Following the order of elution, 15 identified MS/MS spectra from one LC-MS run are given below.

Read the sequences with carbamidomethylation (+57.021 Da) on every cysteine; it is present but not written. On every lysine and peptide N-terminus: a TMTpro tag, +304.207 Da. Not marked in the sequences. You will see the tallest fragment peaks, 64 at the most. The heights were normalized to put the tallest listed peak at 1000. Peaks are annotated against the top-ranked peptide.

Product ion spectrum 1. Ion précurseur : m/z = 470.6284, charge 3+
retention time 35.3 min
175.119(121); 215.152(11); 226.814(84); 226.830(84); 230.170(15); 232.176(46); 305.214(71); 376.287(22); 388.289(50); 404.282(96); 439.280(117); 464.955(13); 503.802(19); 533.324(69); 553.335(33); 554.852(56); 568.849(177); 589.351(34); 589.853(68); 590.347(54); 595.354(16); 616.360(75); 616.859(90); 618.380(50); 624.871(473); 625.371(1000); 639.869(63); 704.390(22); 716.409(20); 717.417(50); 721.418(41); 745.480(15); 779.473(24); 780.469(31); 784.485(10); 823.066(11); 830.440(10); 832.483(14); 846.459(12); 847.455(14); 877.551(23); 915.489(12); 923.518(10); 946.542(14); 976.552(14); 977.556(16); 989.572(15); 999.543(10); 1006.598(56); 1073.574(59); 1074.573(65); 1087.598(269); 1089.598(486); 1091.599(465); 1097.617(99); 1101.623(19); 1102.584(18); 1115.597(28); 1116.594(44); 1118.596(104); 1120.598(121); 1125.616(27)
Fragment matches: 175.119 y1, 877.551 y5, 439.280 y5++, 1006.598 y6, 503.802 y6++, 404.282 b1, 533.324 b2, 590.347 b3, 704.390 b4, 568.849 b5++, 618.380 b6++, 989.572 y6-NH3, 376.287 a1, 464.955 p-NH3+++, 305.214 cleaved tag
Candidates:
1) VEGNKVR, probability 99%
Residues the ladder does not order: none

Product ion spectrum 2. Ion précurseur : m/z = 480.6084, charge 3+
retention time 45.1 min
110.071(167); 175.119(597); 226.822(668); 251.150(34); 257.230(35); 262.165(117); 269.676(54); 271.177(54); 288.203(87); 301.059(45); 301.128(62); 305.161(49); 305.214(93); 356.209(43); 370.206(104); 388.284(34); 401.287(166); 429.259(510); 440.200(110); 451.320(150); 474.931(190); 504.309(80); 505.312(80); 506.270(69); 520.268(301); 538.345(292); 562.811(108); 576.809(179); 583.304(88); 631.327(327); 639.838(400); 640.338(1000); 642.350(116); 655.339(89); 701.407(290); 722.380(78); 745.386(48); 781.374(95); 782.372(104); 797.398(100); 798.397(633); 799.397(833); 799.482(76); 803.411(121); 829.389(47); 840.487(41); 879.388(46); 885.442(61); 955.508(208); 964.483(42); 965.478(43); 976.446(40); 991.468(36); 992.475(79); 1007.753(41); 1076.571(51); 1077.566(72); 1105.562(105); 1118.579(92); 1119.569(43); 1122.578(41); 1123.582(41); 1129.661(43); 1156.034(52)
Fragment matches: 175.119 y1, 288.203 y2, 401.287 y3, 538.345 y4, 269.676 y4++, 701.407 y5, 429.259 y6++, 583.304 b2, 370.206 b3++, 520.268 b5++, 576.809 b6++, 271.177 y2-NH3, 840.487 y6-NH3, 955.508 y7-NH3, 722.380 b3-NH3, 885.442 b4-NH3, 474.931 p-NH3+++, 110.071 imm. H, 305.214 cleaved tag
Candidates:
1) YDRYHLIR, probability 99%
Residues the ladder does not order: Y1-D2

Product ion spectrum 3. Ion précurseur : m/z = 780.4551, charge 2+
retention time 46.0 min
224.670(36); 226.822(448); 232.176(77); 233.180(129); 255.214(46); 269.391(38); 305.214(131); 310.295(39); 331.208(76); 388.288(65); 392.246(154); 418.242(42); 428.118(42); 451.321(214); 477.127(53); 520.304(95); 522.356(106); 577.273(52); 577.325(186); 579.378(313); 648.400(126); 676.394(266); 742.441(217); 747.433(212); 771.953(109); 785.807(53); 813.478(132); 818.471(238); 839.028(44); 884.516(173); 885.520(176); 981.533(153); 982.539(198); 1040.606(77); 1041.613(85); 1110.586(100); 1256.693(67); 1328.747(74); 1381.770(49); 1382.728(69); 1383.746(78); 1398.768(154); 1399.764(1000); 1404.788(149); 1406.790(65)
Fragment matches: 451.321 y1, 522.356 y2, 579.378 y3, 742.441 y4, 813.478 y5, 884.516 y6, 1040.606 y8, 392.246 b1, 520.304 b2, 577.325 b3, 676.394 b4, 747.433 b5, 818.471 b6, 981.533 b7, 648.400 a4, 305.214 cleaved tag, 885.520 y6 iso1, 1041.613 y8 iso1
Candidates:
1) SQGVAAYGAK, probability 99%
Residues the ladder does not order: none

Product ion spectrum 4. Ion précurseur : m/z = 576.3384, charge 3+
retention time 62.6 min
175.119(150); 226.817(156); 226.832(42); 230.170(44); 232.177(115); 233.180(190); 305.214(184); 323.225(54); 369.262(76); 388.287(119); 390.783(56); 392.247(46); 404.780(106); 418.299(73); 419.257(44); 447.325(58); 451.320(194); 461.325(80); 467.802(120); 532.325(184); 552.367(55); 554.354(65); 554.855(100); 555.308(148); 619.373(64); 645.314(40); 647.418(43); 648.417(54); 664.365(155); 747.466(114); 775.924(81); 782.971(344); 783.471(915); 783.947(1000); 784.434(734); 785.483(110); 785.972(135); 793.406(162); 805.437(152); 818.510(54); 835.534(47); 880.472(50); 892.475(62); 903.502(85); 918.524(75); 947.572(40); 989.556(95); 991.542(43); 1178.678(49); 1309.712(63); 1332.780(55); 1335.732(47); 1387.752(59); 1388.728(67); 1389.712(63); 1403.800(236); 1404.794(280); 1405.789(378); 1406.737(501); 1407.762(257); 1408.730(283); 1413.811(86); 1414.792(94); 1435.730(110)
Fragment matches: 175.119 y1, 835.534 y4, 467.802 y5++, 532.325 y6++, 1178.678 y7, 1309.712 y8, 418.299 b1, 664.365 b3, 793.406 b4, 892.475 b5, 991.542 b6, 818.510 y4-NH3, 305.214 cleaved tag
Candidates:
1) LMDEVVKER, probability 90%
Residues the ladder does not order: K7-E8

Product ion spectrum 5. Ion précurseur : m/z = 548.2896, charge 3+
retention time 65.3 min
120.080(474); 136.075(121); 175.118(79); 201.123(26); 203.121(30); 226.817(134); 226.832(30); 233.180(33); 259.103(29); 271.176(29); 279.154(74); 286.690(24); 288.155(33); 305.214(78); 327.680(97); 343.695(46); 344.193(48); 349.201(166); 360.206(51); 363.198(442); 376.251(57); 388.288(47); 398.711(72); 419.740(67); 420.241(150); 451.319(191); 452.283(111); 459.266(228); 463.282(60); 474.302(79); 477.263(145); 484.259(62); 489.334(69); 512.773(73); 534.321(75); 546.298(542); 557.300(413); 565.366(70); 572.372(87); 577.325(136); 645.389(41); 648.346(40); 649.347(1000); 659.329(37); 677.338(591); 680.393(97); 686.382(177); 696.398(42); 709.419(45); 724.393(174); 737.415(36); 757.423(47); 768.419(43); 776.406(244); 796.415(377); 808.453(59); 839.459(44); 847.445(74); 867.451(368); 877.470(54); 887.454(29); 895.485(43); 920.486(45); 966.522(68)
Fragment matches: 175.118 y1, 459.266 y5, 546.298 y6, 677.338 y7, 776.406 y8, 847.445 y9, 463.282 b2, 534.321 b3, 649.347 b4, 796.415 b5, 867.451 b6, 966.522 b7, 271.176 y2-NH3, 659.329 y7-H2O, 768.419 a5, 839.459 a6, 259.103 int. SGGG, 120.080 imm. F, 305.214 cleaved tag
Candidates:
1) TGADFAVMSGGGIR, probability 99%
Residues the ladder does not order: T1-G2, G10-I13

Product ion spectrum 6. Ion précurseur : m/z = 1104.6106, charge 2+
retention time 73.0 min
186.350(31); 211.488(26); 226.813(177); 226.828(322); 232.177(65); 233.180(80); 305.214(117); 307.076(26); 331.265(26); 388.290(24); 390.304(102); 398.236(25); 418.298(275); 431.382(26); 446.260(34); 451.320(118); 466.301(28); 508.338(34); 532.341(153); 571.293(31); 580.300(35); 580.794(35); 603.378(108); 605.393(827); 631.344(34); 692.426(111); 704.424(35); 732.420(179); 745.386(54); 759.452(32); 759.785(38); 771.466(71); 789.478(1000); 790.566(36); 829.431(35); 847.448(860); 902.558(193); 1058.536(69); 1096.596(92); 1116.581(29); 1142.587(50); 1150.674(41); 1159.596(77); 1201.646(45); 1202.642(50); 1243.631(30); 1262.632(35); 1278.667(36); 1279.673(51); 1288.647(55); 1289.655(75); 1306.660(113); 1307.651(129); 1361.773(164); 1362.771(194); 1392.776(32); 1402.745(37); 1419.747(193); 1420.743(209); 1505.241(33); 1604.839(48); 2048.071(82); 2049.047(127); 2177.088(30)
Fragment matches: 451.320 y1, 508.338 y2, 605.393 y3, 692.426 y4, 789.478 y5, 902.558 y6, 1150.674 y8, 1361.773 y10, 418.298 b1, 532.341 b2, 603.378 b3, 732.420 b4, 847.448 b5, 1058.536 b7, 1159.596 b8, 1306.660 b9, 1419.747 b10, 771.466 y5-H2O, 829.431 b5-H2O, 1288.647 b9-H2O, 390.304 a1, 704.424 a4, 1278.667 a9, 305.214 cleaved tag, 1279.673 a9 iso1, 1289.655 b9-H2O iso1, 1362.771 y10 iso1, 1420.743 b10 iso1
Candidates:
1) INAEDPNTFLPSPGK, probability 99%
Residues the ladder does not order: P6-N7

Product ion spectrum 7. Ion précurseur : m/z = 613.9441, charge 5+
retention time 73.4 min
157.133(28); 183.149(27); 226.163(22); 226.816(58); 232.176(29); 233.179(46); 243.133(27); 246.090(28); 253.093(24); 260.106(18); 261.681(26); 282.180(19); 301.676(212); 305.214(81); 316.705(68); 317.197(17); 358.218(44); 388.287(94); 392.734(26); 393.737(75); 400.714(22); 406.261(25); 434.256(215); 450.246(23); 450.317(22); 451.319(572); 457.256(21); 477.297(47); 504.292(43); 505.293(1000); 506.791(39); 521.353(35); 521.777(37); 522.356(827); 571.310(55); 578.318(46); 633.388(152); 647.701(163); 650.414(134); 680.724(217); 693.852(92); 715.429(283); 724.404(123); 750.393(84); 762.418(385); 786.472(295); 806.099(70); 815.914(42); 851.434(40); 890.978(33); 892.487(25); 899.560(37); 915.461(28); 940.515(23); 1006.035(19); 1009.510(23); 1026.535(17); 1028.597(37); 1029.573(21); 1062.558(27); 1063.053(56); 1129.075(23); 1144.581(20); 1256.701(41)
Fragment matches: 451.319 y1, 226.163 y1++, 522.356 y2, 261.681 y2++, 650.414 y3, 1026.535 y6, 434.256 b1, 505.293 b2, 715.429 b4, 786.472 b5, 1028.597 b7, 1256.701 b9, 647.701 b12+++, 680.724 b13+++, 724.404 b14+++, 762.418 b15+++, 806.099 b16+++, 633.388 y3-NH3, 317.197 y3-NH3++, 1009.510 y6-NH3, 406.261 a1, 477.297 a2, 243.133 int. IE, 246.090 int. MN, 253.093 int. DH, 260.106 int. MQ, 282.180 int. APL, 305.214 cleaved tag
Candidates:
1) EAPLAIELDHDKVMNMQAK, probability 99%
Residues the ladder does not order: P3-L4, I6-E7, L8-D9, H10-K12

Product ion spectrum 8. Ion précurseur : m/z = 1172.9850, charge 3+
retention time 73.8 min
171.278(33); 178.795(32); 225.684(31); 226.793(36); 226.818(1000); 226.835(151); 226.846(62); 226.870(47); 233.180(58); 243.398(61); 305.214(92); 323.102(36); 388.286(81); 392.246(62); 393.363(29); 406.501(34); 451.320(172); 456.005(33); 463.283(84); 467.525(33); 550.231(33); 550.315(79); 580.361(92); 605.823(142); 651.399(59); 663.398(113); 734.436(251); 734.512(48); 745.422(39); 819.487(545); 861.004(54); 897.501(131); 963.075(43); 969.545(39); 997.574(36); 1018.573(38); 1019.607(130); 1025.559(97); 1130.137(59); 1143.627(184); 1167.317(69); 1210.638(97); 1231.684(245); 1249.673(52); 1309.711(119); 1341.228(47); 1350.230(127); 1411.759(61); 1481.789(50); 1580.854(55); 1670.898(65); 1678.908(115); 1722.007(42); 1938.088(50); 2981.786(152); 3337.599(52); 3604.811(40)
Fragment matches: 451.320 y1, 580.361 y2, 651.399 y3, 819.487 y5, 1019.607 y7, 1231.684 y9, 861.004 y11++, 1018.573 y14++, 392.246 b1, 463.283 b2, 550.315 b3, 663.398 b4, 734.436 b5, 897.501 b6, 1025.559 b7, 1210.638 b9, 1309.711 b10, 1481.789 b12, 1580.854 b13, 1143.627 b17++, 1249.673 b19++, 1341.228 b21-NH3++, 1167.317 p-NH3+++, 305.214 cleaved tag
Candidates:
1) SASLAYQNAVTAVSEGKPDSIPAAEK, probability 99%
Residues the ladder does not order: N8-A9, T11-A12, S14-E15, G16-K17, P18-D19, S20-I21, P22-A23

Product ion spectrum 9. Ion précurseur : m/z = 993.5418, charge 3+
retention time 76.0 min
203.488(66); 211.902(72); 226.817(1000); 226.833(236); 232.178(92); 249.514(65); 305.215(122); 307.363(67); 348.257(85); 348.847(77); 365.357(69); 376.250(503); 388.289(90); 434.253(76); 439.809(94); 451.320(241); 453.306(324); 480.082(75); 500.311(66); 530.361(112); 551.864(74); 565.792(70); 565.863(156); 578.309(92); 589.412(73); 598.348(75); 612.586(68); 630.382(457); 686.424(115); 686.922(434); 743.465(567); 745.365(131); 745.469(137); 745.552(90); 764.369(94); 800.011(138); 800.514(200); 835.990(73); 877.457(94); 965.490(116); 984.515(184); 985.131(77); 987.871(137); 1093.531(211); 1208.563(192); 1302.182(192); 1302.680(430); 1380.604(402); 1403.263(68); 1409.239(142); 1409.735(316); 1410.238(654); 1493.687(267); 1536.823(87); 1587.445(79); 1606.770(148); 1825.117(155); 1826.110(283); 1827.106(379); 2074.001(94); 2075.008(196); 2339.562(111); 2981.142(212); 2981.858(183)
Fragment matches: 764.369 y7, 877.457 y8, 1093.531 y10, 1208.563 y11, 1380.604 y13, 1493.687 y14, 1606.770 y15, 2074.001 y20, 1302.182 y22++, 376.250 b1, 453.306 b3++, 565.863 b6++, 630.382 b7++, 686.922 b8++, 743.465 b9++, 800.011 b10++, 348.257 a1, 987.871 p-NH3+++, 305.215 cleaved tag, 800.514 b10++ iso1, 1302.680 y22++ iso1, 2075.008 y20 iso1
Candidates:
1) APKPGAELLLGDDESINATMTAR, probability 99%
Residues the ladder does not order: P2-K3, P4-A6, G11-D12, E14-S15, N17-R23

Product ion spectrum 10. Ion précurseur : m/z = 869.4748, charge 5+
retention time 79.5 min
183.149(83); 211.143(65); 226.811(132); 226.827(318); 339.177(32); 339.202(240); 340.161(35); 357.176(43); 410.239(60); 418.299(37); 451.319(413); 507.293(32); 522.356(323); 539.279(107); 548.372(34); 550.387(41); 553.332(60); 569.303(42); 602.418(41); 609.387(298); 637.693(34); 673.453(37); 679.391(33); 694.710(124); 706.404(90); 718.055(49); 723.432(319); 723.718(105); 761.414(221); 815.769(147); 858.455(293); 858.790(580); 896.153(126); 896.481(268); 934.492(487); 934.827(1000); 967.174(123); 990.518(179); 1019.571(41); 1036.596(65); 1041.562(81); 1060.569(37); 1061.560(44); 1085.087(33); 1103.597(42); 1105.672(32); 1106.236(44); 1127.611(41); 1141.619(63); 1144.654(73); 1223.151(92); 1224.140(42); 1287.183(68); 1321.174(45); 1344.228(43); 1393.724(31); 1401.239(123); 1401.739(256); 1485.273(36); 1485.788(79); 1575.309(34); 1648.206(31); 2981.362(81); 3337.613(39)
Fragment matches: 451.319 y1, 522.356 y2, 609.387 y3, 723.432 y4, 1036.596 y7, 1041.562 b13++, 694.710 b13+++, 1085.087 b14++, 723.718 b14+++, 1141.619 b15++, 761.414 b15+++, 1223.151 b16++, 815.769 b16+++, 1287.183 b17++, 858.455 b17+++, 896.153 b18+++, 1401.239 b19++, 934.492 b19+++, 1485.273 b21++, 990.518 b21+++, 1060.569 b23+++, 706.404 y4-NH3, 1019.571 y7-NH3, 679.391 y10-NH3++, 183.149 int. PL-CO, 211.143 int. PL, 339.202 int. PLQ, 357.176 int. QID, 410.239 int. APLQ, 507.293 int. PAPLQ, 539.279 int. PLQAE, 858.790 b17+++ iso1, 896.481 b18+++ iso1, 934.827 b19+++ iso1, 1401.739 b19++ iso1
Candidates:
1) RNFIEGDKVNQGDSLYQIDPAPLQAELNSAK, probability 90%
Residues the ladder does not order: R1-D13, P20-A21, P22-L23, A25-L27

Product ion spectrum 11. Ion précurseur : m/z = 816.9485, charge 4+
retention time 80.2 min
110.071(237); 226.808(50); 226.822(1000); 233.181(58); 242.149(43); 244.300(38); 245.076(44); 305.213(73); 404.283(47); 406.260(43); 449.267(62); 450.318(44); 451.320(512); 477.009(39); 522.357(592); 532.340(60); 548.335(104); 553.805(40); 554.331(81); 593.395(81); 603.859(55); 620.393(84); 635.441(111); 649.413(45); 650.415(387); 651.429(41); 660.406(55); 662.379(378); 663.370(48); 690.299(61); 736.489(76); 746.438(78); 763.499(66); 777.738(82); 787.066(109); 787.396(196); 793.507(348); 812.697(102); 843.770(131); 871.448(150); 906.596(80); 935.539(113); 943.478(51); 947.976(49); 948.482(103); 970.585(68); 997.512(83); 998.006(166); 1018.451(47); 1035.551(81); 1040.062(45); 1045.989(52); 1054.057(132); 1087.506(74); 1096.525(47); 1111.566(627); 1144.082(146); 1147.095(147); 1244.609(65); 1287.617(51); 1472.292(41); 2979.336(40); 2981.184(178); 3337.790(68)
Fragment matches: 451.320 y1, 522.357 y2, 635.441 y3, 736.489 y4, 793.507 y5, 906.596 y6, 406.260 b1, 620.393 b3, 935.539 b6, 947.976 b15++, 997.512 b16++, 1054.057 b17++, 1111.566 b18++, 787.066 b19+++, 843.770 b21+++, 812.697 p-NH3++++, 245.076 int. DE, 110.071 imm. H, 305.213 cleaved tag, 787.396 b19+++ iso1, 948.482 b15++ iso1, 998.006 b16++ iso1
Candidates:
1) TLTISDNGVGMTRDEVIDHLGTIAK, probability 99%
Residues the ladder does not order: L2-T3, I4-D6, N7-E15

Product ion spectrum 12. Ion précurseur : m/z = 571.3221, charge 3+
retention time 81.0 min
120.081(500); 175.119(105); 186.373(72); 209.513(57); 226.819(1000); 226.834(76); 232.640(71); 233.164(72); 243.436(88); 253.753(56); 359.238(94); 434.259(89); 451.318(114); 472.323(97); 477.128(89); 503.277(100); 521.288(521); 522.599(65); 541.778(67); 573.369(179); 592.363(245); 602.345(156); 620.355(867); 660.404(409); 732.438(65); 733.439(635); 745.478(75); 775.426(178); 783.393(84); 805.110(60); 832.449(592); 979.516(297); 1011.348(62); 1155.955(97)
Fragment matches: 175.119 y1, 359.238 y3, 472.323 y4, 573.369 y5, 660.404 y6, 775.426 y7, 832.449 y8, 979.516 y9, 434.259 b1, 521.288 b2, 620.355 b3, 733.439 b4, 503.277 b2-H2O, 602.345 b3-H2O, 592.363 a3, 120.081 imm. F
Candidates:
1) ESVLFGDSTLALR, probability 99%
Residues the ladder does not order: A11-L12

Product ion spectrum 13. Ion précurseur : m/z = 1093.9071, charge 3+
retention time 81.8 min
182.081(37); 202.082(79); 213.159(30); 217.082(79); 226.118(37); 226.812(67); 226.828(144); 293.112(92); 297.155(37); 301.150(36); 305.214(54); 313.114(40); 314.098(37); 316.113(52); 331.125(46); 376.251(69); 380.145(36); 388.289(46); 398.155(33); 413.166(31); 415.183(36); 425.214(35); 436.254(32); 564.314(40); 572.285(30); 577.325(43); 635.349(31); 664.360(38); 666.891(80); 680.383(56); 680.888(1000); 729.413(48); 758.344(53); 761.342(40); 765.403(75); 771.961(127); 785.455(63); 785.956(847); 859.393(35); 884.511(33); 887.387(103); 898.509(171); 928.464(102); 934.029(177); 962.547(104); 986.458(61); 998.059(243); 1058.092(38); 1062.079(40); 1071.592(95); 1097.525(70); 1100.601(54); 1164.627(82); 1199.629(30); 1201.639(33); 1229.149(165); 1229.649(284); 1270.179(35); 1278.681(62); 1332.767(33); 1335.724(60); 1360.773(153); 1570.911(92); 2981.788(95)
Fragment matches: 182.081 y1, 398.155 y3, 376.251 b1, 577.325 b3, 664.360 b4, 765.403 b5, 928.464 b6, 1360.773 b7, 680.888 b7++, 729.413 b8++, 1570.911 b9, 785.956 b9++, 898.509 b11++, 934.029 b12++, 962.547 b13++, 998.059 b14++, 1071.592 b15++, 1164.627 b17++, 1229.149 b18++, 1278.681 b19++, 293.112 y2-H2O, 380.145 y3-H2O, 1332.767 a7, 202.082 int. SN, 213.159 int. VI, 217.082 int. SE, 226.118 int. PQ, 297.155 int. PQA, 301.150 int. VNS, 313.114 int. NSE-H2O, 316.113 int. GEE, 331.125 int. NSE, 415.183 int. GEEV, 425.214 int. PQAGA, 436.254 int. PLPQ, 564.314 int. PLPQAG, 572.285 int. PQAGAF, 305.214 cleaved tag, 1229.649 b18++ iso1
Candidates:
1) ASNSTYKPLPQAGAFGEEVIVNSEY, probability 99%
Residues the ladder does not order: S2-N3, P10-Q11, G16-E17, I20-N22, S23-E24

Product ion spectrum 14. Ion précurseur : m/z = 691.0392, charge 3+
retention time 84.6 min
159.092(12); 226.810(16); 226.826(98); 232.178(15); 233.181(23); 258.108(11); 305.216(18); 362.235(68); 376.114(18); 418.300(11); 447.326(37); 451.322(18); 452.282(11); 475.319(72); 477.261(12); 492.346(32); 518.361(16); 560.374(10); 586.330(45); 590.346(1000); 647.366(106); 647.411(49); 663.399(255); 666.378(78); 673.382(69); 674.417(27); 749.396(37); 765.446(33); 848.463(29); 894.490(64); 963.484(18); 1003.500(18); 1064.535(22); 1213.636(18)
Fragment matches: 586.330 y5, 749.396 y6, 848.463 y7, 963.484 y8, 1064.535 y9, 452.282 b1, 666.378 b3, 765.446 b4, 894.490 b5, 305.216 cleaved tag
Candidates:
1) FVDVEITDVYPNSLR, probability 90%
Residues the ladder does not order: V2-D3, P11-R15
Likely also present: LAANWPLEQDELLTR, 3+, precursor 691.71. Ions: 560.374 b3, 674.417 b4, 1003.500 y8, 1213.636 y10

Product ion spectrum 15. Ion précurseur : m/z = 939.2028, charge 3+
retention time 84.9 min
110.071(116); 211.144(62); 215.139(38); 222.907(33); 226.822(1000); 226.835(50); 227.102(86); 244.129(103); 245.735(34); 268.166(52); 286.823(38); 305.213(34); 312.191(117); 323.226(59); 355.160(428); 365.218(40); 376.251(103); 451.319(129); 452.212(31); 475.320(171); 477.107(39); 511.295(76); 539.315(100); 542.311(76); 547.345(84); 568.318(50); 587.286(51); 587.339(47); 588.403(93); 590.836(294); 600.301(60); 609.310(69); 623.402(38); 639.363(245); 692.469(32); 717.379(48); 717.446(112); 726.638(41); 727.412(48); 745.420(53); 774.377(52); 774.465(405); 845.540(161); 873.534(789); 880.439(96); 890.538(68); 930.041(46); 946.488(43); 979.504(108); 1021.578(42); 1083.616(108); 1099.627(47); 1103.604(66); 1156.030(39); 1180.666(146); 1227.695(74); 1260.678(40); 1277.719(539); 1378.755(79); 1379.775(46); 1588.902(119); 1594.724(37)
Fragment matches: 1083.616 y10, 542.311 y10++, 1180.666 y11, 590.836 y11++, 1277.719 y12, 639.363 y12++, 1378.755 y13, 1588.902 y15, 376.251 b1, 475.320 b2, 588.403 b3, 717.446 b4, 774.465 b5, 873.534 b6, 1099.627 b8, 1227.695 b9, 845.540 a6, 211.144 int. PL, 215.139 int. LT, 227.102 int. PE, 268.166 int. PGI, 312.191 int. PLT, 355.160 int. PEQ, 365.218 int. PPGI, 452.212 int. PEQP, 305.213 cleaved tag
Candidates:
1) AVLEGVPEQPLTPPPGIVTVNIDR, probability 99%
Residues the ladder does not order: P7-E8, P10-L11, P15-R24

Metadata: Cleaved with trypsin. Spectra were acquired on Orbitrap Fusion Lumos.